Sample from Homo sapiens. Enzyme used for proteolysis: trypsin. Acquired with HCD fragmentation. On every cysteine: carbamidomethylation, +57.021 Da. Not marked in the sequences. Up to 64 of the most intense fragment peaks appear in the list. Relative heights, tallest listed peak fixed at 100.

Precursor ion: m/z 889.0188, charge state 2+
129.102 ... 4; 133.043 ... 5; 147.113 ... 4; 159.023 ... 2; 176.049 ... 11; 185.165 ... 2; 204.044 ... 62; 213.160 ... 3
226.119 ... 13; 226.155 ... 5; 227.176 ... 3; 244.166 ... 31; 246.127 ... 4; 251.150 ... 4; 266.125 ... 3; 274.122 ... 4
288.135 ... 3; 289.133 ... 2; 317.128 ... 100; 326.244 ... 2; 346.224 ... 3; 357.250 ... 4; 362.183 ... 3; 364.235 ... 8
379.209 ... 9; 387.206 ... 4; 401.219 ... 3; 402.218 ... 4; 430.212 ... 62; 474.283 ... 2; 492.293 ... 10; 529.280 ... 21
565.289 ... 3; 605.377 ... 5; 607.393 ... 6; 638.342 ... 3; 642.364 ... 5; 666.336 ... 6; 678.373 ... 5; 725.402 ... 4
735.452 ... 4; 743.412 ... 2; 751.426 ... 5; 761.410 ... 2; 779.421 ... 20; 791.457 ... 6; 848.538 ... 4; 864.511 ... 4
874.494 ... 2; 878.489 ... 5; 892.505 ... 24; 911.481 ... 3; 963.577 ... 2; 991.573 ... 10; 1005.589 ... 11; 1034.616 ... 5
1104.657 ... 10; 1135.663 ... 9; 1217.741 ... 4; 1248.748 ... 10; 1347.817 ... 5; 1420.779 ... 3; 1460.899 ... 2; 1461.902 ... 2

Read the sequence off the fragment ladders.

With a charge of 2+, the precursor at m/z 889.0188 amounts to 1776.023 Da as a neutral molecule.

The y series goes from the C-terminus, and its starting value is water plus a proton (19.018):
y1 147.113: +128.095 = K
y2 244.166: +97.053 = P
y3 357.250: +113.084 = L/I
y5 607.393: +250.143 = a gap that fits H + L/I (order open)
y6 735.452: +128.059 = Q
y7 848.538: +113.086 = L/I
y8 1034.616: +186.078 = W
y9 1135.663: +101.047 = T
y10 1248.748: +113.085 = L/I
y11 1347.817: +99.069 = V
y12 1460.899: +113.082 = L/I
Whole peptide (MH+) minus the last y ion: 316.13 = a gap that fits C(+57.02) + R (order open)

b-ion ladder, read starting at the N-terminus, from a single proton (1.007):
b1 204.044: +203.037 = C(+57.02) with the terminal +43.01
b2 317.128: +113.084 = L/I
b3 430.212: +113.084 = L/I
b4 529.280: +99.068 = V
b5 642.364: +113.084 = L/I
b6 743.412: +101.048 = T
b? 1420.779: +677.367 = a gap of unknown composition
Last b ion to MH+ minus water: 338.24 = a gap of unknown composition

So far the sequence reads [+43.0058]-CLLVLTWLQ[250.143]LPK, with masses in place of the unread parts. Mass does not tell L from I, so L stands for either.

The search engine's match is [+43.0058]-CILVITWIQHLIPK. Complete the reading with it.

HL accounts for the 250.143 gap (calc. 250.143).
Its calculated mass is 1776.012 Da, and the precursor gives 1776.023.

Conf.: 99%
Explained peaks: 147.11 y1+, 244.17 y2+, 357.25 y3+, 607.39 y5+, 735.45 y6+, 848.54 y7+, 1034.62 y8+, 1135.66 y9+, 1248.75 y10+, 1347.82 y11+, 1460.90 y12+, 204.04 b1+, 317.13 b2+, 430.21 b3+, 529.28 b4+, 642.36 b5+, 743.41 b6+, 1420.78 b11+, 129.10 y1-H2O+, 226.16 y2-H2O+, 725.40 b6-H2O+, 911.48 b7-H2O+, 176.05 a1+, 289.13 a2+, 402.22 a3+, 185.17 internal LV-CO, 213.16 internal LV, 227.18 internal IL, 251.15 internal HL, 266.13 internal QH, 288.14 internal TW, 326.24 internal ILV, 364.24 internal HLI, 379.21 internal IQH, 401.22 internal ITW, 492.29 internal IQHL, 565.29 internal WIQH, 133.04 Imm-C(cam), 1461.90 y12+ M+1